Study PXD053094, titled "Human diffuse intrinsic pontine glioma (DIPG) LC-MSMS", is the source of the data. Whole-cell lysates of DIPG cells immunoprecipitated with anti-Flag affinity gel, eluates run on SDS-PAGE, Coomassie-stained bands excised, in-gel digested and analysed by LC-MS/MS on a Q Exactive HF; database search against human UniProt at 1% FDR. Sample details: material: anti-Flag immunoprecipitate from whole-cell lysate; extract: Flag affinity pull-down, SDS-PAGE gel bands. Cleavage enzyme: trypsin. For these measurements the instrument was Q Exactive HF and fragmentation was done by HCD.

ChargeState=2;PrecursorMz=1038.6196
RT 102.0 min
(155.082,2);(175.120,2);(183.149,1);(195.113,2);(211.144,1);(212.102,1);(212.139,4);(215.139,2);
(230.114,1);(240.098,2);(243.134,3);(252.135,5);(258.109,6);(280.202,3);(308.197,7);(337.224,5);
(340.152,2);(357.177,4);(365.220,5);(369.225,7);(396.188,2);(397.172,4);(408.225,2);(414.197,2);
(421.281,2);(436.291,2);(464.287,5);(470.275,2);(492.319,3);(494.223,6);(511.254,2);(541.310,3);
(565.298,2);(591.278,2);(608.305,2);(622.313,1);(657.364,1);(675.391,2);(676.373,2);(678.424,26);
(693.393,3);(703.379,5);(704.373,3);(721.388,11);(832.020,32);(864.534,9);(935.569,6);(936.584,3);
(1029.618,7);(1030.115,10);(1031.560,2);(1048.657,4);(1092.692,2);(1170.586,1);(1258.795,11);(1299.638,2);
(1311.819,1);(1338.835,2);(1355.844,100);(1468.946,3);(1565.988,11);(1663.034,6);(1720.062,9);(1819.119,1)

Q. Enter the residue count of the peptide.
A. The peptide is 20 residues long.

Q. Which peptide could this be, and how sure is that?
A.
- QEVGPPLPPLLAPLIATPPR | confident

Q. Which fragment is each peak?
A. 1355.84 [y13], 832.02 [y16++], 678.42 [y13++], 721.39 [b7], 1258.80 [y12], 1565.99 [y15], 1030.12 [prec-NH3++], 864.53 [y8], 1720.06 [y17], 308.20 [internal PPL], 369.23 [y3], 1029.62 [prec-H2O++], 935.57 [y9], 1663.03 [y16], 258.11 [b2], 494.22 [b5-NH3], 365.22 [internal GPPL], 252.14 [internal GPP], 703.38 [b7-H2O], 357.18 [b3], 1048.66 [y10], 397.17 [b4-NH3], 704.37 [b7-NH3], 541.31 [y5], 1468.95 [y14], 693.39 [a7], 492.32 [internal PPLLA], 396.19 [b4-H2O], 155.08 [internal GP], 470.28 [y4], 591.28 [b6-NH3], 175.12 [y1], 421.28 [internal LPPL], 414.20 [b4], 240.10 [b2-H2O], 1338.84 [y13-NH3], 511.25 [b5], 195.11 [internal PP], 608.31 [b6], 340.15 [b3-NH3], 211.14 [internal PL], 230.11 [a2], 1819.12 [y18], 183.15 [internal PL-CO]

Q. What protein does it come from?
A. Little elongation complex subunit 1 (ICE1, Q9Y2F5), residues 1626 to 1645.